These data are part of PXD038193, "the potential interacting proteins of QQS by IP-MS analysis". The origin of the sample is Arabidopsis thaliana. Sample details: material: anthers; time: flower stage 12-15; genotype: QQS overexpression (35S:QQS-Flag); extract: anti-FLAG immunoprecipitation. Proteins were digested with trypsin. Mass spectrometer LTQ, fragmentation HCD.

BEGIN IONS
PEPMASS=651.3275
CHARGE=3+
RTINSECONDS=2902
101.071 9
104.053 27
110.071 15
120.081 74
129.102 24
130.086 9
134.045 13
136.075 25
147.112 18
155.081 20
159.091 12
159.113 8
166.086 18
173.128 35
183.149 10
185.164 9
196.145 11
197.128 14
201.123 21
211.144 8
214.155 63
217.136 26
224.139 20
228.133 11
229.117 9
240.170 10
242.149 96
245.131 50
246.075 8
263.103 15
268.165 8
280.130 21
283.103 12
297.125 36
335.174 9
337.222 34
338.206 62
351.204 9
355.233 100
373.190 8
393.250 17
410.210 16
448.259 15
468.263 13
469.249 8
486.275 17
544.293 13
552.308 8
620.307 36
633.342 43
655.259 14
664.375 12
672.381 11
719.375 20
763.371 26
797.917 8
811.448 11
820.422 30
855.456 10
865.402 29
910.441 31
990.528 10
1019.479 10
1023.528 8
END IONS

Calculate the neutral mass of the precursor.
Mass (neutral) 1950.961 Da, computed as (m/z − 1.00728) × 3.

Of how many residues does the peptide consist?
It has 19 residues.

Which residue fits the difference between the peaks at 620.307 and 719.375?
They sit 99.068 apart, and that matches valine (V) (residue mass 99.068).

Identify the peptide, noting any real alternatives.
SLDDHSPLPGITVGDIGMK
Estimated confidence: 0.90

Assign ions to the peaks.
ion	m/z
y(6)	620.31
a(2)	173.13
y(8)	820.42
b(8)	865.40
imm M	104.05
y(1)-H2O	129.10
b(2)	201.12
y(7)	719.38
y(1)	147.11
y(4)	448.26
imm H	110.07
y(11)^2	544.29
y(10)	990.53
b(10)	1019.48
y(3)	335.17
y(1)-NH3	130.09
int(LPG)	268.17

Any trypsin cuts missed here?
None present.